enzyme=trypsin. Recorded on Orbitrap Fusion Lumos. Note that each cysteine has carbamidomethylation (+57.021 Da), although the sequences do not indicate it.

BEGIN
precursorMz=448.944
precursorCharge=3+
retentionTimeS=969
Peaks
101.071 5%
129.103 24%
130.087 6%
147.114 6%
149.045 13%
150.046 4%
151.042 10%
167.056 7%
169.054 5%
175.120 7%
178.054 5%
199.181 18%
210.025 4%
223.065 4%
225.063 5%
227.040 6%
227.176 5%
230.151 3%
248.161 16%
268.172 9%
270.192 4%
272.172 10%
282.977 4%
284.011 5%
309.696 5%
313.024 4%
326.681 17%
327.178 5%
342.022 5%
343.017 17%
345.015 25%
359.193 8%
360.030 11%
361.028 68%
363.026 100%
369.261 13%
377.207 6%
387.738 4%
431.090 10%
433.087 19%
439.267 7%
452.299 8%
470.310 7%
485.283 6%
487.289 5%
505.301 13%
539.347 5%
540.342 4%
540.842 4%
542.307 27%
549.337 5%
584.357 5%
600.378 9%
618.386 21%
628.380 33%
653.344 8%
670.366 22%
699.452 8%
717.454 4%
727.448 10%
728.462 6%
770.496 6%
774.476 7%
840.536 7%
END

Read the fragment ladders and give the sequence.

The precursor is at m/z 448.944, its charge is 3+, and its neutral mass is 1343.810 Da.

y ladder from the C-terminus, baseline water + proton = 19.018:
y1 147.114: +128.096 = K
y2 248.161: +101.047 = T
y3 377.207: +129.046 = maybe E
y4 505.301: +128.094 = K
y5 618.386: +113.085 = L/I
y6 717.454: +99.068 = V
y7 774.476: +57.022 = G
From the final y ion to the whole peptide (MH+): 570.34 = an open gap

b ions, from the N-terminus, starting at a proton (1.007):
b2 270.192: +269.185 = a gap that could be L/I + R
b3 369.261: +99.069 = V
b4 470.310: +101.049 = T
b6 628.380: +158.070 = a gap that could be A + S, or G + T
b7 727.448: +99.068 = V
b8 840.536: +113.088 = L/I

Across the two ladders, b 470.310 to the complement of y 774.476: 101.04 = T

Combined: {269.185}VTTGVLK{129.046}TK. These steps give only the mass of each gap. Mass does not tell L from I, so L stands for either.

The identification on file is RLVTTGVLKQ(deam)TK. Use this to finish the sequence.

RL accounts for the 269.185 gap (calc. 269.185).
Q(deam) accounts for the 129.046 gap (calc. 129.043).
Whole peptide: calculated 1343.814 Da, measured 1343.810.

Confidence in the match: almost certain
Matched peaks:
m/z 129.103: y1-H2O
m/z 130.087: y1-NH3
m/z 147.114: y1
m/z 230.151: y2-H2O
m/z 248.161: y2
m/z 270.192: b2
m/z 309.696: y5^2
m/z 359.193: y3-H2O
m/z 369.261: b3
m/z 377.207: y3
m/z 387.738: y7^2
m/z 452.299: b4-H2O
m/z 470.310: b4
m/z 487.289: y4-H2O
m/z 505.301: y4
m/z 549.337: b10^2
m/z 600.378: y5-H2O
m/z 618.386: y5
m/z 628.380: b6
m/z 699.452: a7
m/z 717.454: y6
m/z 727.448: b7
m/z 774.476: y7
m/z 840.536: b8